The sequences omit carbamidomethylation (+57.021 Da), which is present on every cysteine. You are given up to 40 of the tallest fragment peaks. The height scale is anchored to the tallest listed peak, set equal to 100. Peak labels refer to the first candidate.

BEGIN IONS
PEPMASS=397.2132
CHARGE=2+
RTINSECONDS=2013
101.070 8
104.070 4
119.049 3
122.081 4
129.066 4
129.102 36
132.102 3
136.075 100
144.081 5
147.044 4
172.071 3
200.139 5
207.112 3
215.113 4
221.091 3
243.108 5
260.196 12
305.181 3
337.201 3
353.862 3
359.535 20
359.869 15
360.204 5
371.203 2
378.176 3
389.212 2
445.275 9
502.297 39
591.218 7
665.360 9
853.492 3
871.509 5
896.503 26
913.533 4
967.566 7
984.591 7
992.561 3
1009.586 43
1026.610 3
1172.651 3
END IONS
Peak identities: 136.075 is imm. Y, 502.297 is y6, 260.196 is y2, 665.360 is y7, 445.275 is y5, 101.070 is a2, 200.139 is int(AK), 243.108 is int(GGGA), 129.066 is b2, 221.091 is int(YG), 132.102 is y1, 172.071 is int(GGG)
Candidate: GAYGGGAKL
Estimated confidence: high, 99%
Chemical formula: C35H56N10O11
Calculated monoisotopic mass: 792.4130 Da
Precursor error: -1.5 ppm
Share of listed intensity explained: 47%
Bonds covered: 5 of 8
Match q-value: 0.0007
Stretches of unproven order: G1-A2, G5-A7

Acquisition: Sample conditions: organism: Homo sapiens infected with Mycobacterium bovis BCG; strain: THP-1; material: macrophage-like cells (PMA-differentiated); treatment: infection with BCG-GFP; extract: HLA class I-bound peptides (W6/32 immunoprecipitation); fraction: pooled odd HPLC fractions. Enzyme field: none; sample not digested. The spectra were recorded on Orbitrap Fusion Lumos.